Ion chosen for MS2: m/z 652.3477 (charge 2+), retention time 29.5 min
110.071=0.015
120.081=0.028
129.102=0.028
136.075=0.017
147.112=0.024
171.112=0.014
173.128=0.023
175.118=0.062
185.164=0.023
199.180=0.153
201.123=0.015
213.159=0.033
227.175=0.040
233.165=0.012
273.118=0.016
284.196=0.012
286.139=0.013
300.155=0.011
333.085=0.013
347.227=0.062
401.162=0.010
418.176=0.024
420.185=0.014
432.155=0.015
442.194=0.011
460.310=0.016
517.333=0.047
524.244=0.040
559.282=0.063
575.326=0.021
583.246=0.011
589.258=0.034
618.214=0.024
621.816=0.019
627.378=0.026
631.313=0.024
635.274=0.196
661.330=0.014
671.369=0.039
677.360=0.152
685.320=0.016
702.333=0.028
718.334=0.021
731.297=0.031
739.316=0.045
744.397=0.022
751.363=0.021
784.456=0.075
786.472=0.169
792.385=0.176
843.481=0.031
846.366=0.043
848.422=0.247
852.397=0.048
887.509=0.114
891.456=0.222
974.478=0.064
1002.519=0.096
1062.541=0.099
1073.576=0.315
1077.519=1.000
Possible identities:
1) LIGEVDC[+57.0215]GISLK (almost certain, 99%)
PTMs: carbamidomethylation on C7
Matched intensity: 48%
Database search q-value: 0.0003
Fragment ions:
129.102,y1-H2O
147.112,y1
171.112,int IG
173.128,int IS-CO
199.180,a2
201.123,int IS
227.175,b2
284.196,b3
286.139,int GEV
300.155,int IGE
333.085,int DC[+57.0215]G
347.227,y3
401.162,int GEVD
418.176,int C[+57.0215]GIS
432.155,int VDC[+57.0215]G
460.310,y4
517.333,y5
677.360,y6
792.385,y7
891.456,y8
1077.519,y10

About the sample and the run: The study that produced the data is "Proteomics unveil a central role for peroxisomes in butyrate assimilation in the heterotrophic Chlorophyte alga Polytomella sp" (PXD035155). Sample: Polytomella sp. SAG 198.80. Sample details: strain: SAG 198.80; material: cells; medium: HBP medium with butyrate (1 gC/L); time: exponential growth phase. The proteins underwent trypsin digestion. Acquisition was done on Q Exactive HF.